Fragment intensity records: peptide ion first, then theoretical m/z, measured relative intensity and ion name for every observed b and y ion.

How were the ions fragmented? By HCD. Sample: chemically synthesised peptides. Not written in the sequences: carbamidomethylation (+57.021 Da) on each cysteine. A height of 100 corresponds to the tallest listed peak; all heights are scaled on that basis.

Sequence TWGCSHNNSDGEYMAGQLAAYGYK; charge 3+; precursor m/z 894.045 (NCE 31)
970.499 (100) (y9)
1041.536 (89) (y10)
672.335 (71) (y6)
530.261 (68) (y4)
601.298 (59) (y5)
367.198 (53) (y3)
288.134 (48) (b2)
1345.486 (47) (b12)
1172.577 (44) (y11)
785.419 (42) (y7)
147.113 (30) (y1)
913.478 (20) (y8)
310.176 (18) (y2)
754.778 (17) (b13^2)
1159.422 (16) (b10)
729.277 (14) (b6)
1335.640 (14) (y12)
1216.444 (13) (b11)
1508.550 (12) (b13)
957.363 (11) (b8)
580.215 (11) (b10^2)
843.320 (10) (b7)
608.725 (10) (b11^2)
1197.000 (7) (y22^2)
1044.395 (6) (b9)
345.156 (4) (b3)

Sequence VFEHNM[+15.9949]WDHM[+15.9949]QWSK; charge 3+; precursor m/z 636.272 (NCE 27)
830.835 (100) (y12^2)
766.314 (74) (y11^2)
247.144 (64) (b2)
904.369 (49) (y13^2)
416.692 (42) (y6^2)
697.784 (35) (y10^2)
234.145 (23) (y2)
147.113 (23) (y1)
832.377 (21) (y6)
744.295 (18) (b11^2)
695.318 (17) (y5)
606.748 (13) (b9^2)
1075.430 (12) (b8)
513.246 (12) (b4)
880.851 (11) (b13^2)
837.335 (11) (b12^2)
420.224 (10) (y3)
680.266 (9) (b10^2)
947.404 (8) (y7)
774.324 (8) (b6)
376.187 (7) (b3)
567.245 (6) (y8^2)
640.763 (4) (y9^2)
474.206 (3) (y7^2)
1394.562 (3) (y10)
538.219 (3) (b8^2)
1133.483 (3) (y8)
960.403 (2) (b7)

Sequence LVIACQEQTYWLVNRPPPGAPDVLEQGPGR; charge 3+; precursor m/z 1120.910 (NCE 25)
213.160 (100) (b2)
878.958 (58) (y17^2)
326.244 (51) (b3)
1078.074 (51) (y20^2)
985.034 (50) (y19^2)
928.492 (47) (y18^2)
743.886 (47) (y15^2)
1210.130 (46) (y22^2)
1274.159 (42) (y23^2)
1338.680 (40) (y24^2)
1159.606 (40) (y21^2)
1067.548 (37) (y10)
1402.709 (36) (y25^2)
1518.243 (30) (y27^2)
397.281 (29) (b4)
1482.725 (28) (y26^2)
1486.765 (25) (y15)
821.937 (23) (y16^2)
1488.258 (16) (b26^2)
855.468 (16) (y8)
514.273 (14) (y5)
986.509 (12) (b16^2)
1292.659 (12) (y13)
1574.785 (11) (y28^2)
557.312 (11) (b5)
1112.073 (11) (b19^2)
1389.712 (10) (y14)
814.413 (10) (b7)
1043.519 (10) (b9)
695.360 (9) (y14^2)
175.119 (8) (y1)

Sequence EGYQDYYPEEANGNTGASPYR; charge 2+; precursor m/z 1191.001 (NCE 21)
1462.656 (100) (y14)
919.347 (55) (b7)
1625.719 (21) (y15)
756.284 (19) (b6)
435.235 (16) (y3)
522.267 (13) (y4)
1107.518 (12) (y11)
1036.481 (10) (y10)
922.438 (9) (y9)
593.220 (9) (b5)
650.326 (7) (y6)
751.373 (6) (y7)
478.193 (6) (b4)
1016.438 (5) (y18^2)
1236.560 (5) (y12)
1274.485 (5) (b10)
175.119 (4) (y1)
1788.782 (4) (y16)
1345.522 (4) (b11)
813.363 (3) (y15^2)
1145.442 (3) (b9)
1903.809 (3) (y17)
731.831 (3) (y14^2)
865.416 (2) (y8)
1365.603 (2) (y13)
1946.767 (2) (b18)
1459.565 (2) (b12)
350.135 (2) (b3)
1097.969 (2) (y19^2)
593.304 (1) (y5)
1731.677 (1) (b15)
1630.629 (1) (b14)
894.895 (1) (y16^2)
1516.586 (1) (b13)

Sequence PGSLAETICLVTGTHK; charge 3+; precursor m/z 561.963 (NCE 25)
543.289 (100) (y5)
642.357 (93) (y6)
915.472 (84) (y8)
458.239 (64) (y8^2)
755.441 (62) (y7)
656.325 (58) (b7)
793.914 (51) (y15^2)
665.345 (40) (y12^2)
769.409 (37) (b8)
555.277 (35) (b6)
442.241 (32) (y4)
765.403 (26) (y14^2)
929.440 (23) (b9)
1042.524 (21) (b10)
155.081 (18) (b2)
147.113 (15) (y1)
321.682 (15) (y6^2)
514.781 (14) (y9^2)
426.235 (13) (b5)
565.305 (12) (y10^2)
378.224 (11) (y7^2)
284.172 (10) (y2)
355.198 (10) (b4)
629.827 (10) (y11^2)
272.148 (10) (y5^2)
242.114 (9) (b3)
721.887 (8) (y13^2)
1028.556 (5) (y9)
1258.646 (4) (y11)

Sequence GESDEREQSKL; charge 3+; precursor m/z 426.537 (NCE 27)
546.270 (100) (y9^2)
445.241 (25) (y7^2)
187.071 (21) (b2)
502.754 (12) (y8^2)
380.719 (3) (y6^2)
132.102 (3) (y1)
260.197 (3) (y2)
347.229 (2) (y3)
573.755 (2) (b10^2)
610.791 (2) (y10^2)